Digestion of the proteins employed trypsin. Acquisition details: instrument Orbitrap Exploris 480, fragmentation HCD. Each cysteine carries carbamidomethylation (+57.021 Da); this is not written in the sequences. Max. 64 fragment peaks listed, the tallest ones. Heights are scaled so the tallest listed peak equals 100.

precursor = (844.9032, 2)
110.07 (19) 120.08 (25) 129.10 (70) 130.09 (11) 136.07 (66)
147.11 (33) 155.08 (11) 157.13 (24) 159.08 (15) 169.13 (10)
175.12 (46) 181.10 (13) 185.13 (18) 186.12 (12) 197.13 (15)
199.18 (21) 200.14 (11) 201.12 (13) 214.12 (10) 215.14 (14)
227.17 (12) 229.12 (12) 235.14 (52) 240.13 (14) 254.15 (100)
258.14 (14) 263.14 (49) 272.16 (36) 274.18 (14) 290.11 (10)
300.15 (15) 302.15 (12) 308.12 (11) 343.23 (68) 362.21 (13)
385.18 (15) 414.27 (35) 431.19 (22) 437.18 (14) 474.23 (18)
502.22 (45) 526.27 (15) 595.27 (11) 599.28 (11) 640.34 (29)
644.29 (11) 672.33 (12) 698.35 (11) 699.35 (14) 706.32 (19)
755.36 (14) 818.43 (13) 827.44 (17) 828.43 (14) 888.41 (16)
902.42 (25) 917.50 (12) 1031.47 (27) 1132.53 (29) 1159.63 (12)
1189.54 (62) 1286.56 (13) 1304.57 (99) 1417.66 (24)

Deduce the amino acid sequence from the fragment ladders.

Precursor m/z 844.9032, charge 2+, neutral mass 1687.792 Da.

y ions: C-terminus first, starting mass water plus a proton (19.018):
y1 175.12: +156.10 = R
y 640.34: +465.22 = an unassigned stretch
y 755.36: +115.02 = D
y 902.42: +147.06 = F
y 1031.47: +129.05 = E
y 1132.53: +101.06 = T
y 1189.54: +57.01 = G
y 1304.57: +115.03 = D
y 1417.66: +113.09 = L/I
From the last y ion to the whole peptide (MH+): 271.14 = maybe D + R; order not shown

Here is the b series, read from the N-terminus and starting from a proton (1.007):
b2 159.08: +158.07 = maybe A + S, or G + T; order not shown
b3 272.16: +113.08 = L/I

Reading, N- to C-terminus: [158.07 Da]LLDGTEFD[465.22 Da]R (unresolved stretches are given as masses). Mass does not tell L from I, so L stands for either.

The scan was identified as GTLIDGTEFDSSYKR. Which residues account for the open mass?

- GT: calculated 158.069, observed 158.07
- SSYK: calculated 465.222, observed 465.22
Total: 1687.805 Da calculated, 1687.792 Da from the precursor.

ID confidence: 0.90
Identified fragments: 254.15 b3-H2O, 1304.57 y11, 136.07 Y immonium, 1189.54 y10, 175.12 y1, 272.16 b3, 1132.53 y9, 640.34 y5, 1031.47 y8, 902.42 y7, 120.08 F immonium, 1417.66 y12, 199.18 internal LI-CO, 197.13 internal TL-H2O, 159.08 b2, 755.36 y6, 215.14 internal TL, 201.12 internal ID-CO, 1286.56 y11-H2O, 227.17 internal LI, 229.12 internal ID, 595.27 y10(2+)